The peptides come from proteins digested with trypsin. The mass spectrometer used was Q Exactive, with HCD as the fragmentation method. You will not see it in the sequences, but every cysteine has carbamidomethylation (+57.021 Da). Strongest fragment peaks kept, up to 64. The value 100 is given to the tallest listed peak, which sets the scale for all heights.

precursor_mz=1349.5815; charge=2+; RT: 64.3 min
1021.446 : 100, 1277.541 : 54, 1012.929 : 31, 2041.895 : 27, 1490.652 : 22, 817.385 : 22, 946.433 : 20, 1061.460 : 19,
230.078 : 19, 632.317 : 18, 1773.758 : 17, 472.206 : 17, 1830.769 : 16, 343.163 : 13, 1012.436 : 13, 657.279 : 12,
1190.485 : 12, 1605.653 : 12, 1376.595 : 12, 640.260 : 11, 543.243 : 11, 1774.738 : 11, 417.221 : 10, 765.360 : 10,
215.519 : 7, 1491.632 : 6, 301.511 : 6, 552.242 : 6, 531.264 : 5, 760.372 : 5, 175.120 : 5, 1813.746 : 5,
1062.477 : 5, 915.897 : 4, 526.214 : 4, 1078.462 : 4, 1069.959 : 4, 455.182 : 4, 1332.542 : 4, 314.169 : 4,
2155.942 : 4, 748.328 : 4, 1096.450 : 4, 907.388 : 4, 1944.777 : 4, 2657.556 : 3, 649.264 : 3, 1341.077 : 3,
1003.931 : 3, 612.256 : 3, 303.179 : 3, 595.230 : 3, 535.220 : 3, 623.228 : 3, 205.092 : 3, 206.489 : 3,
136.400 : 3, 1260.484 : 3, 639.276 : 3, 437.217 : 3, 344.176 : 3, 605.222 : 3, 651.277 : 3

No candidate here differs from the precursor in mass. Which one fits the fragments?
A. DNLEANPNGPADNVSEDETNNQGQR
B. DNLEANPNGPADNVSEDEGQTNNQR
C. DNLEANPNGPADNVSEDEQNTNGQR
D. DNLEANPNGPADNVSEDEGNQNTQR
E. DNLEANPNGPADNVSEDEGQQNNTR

Which one? B, DNLEANPNGPADNVSEDEGQTNNQR. Ion matches (b and y): 22 for A, 26 for B, 22 for C, 23 for D and 23 for E.

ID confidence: 0.99
Identified fragments: y1+ 175.120, b2+ 230.078, y2+ 303.179, int(LEA) 314.169, b3+ 343.163, y3+ 417.221, int(PNGPA) 437.217, b4-NH3+ 455.182, b4+ 472.206, b5-NH3+ 526.214, y4+ 531.264, b5+ 543.243, int(PNGPAD) 552.242, y5+ 632.317, b6-H2O+ 639.276, b6-NH3+ 640.260, b6+ 657.279, y6+ 760.372, y7+ 817.385, b9-H2O+ 907.388, y17++ 915.897, y8+ 946.433, y19-H2O++ 1012.436, y19-NH3++ 1012.929, y19++ 1021.446, y9+ 1061.460, y20-NH3++ 1069.959, y20++ 1078.462, y10+ 1190.485, y11-NH3+ 1260.484, y11+ 1277.541, precursor-NH3++ 1341.077, y12+ 1376.595, y13+ 1490.652, b15-NH3+ 1491.632, y14+ 1605.653, y16+ 1773.758, y17-NH3+ 1813.746, y17+ 1830.769, y19+ 2041.895, y20+ 2155.942